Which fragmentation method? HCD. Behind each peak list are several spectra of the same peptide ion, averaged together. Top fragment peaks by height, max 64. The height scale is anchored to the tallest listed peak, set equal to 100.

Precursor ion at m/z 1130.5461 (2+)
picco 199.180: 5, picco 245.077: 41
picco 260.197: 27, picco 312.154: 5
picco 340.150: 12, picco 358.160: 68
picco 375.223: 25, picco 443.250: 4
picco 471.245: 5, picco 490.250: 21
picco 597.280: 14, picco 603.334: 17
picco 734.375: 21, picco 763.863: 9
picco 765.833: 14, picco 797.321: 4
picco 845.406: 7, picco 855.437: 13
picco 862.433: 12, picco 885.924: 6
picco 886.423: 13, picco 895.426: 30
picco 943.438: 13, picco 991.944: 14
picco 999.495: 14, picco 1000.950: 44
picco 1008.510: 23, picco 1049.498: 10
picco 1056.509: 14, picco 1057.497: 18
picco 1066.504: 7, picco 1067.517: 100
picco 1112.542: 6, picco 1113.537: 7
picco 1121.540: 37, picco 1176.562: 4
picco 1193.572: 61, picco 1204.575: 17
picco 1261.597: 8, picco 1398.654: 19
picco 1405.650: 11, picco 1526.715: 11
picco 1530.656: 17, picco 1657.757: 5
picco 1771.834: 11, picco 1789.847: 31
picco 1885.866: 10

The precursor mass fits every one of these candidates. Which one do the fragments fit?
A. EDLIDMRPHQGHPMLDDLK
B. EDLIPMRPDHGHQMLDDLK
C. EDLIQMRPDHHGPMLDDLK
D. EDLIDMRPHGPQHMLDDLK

The answer is B. Matches (b and y ions) = 19 for A, 29 for B, 20 for C and 21 for D.

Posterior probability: 0.99
Marked peaks:
- b2, 245.077
- y2, 260.197
- b3-H2O, 340.150
- b3, 358.160
- y3, 375.223
- a4, 443.250
- b4, 471.245
- y4, 490.250
- internal PMRPD, 597.280
- y5, 603.334
- y6, 734.375
- b13++, 763.863
- y7-NH3, 845.406
- b7, 855.437
- y7, 862.433
- b15++, 885.924
- y15-H2O++, 886.423
- y15++, 895.426
- b16++, 943.438
- b17-H2O++, 991.944
- y8, 999.495
- b17++, 1000.950
- y17++, 1008.510
- b9-H2O, 1049.498
- y9, 1056.509
- b18++, 1057.497
- b9, 1067.517
- parent-H2O++, 1121.540
- y10, 1193.572
- b10, 1204.575
- b11, 1261.597
- b12, 1398.654
- y12, 1405.650
- b13, 1526.715
- b14, 1657.757
- y15-H2O, 1771.834
- y15, 1789.847
- b16, 1885.866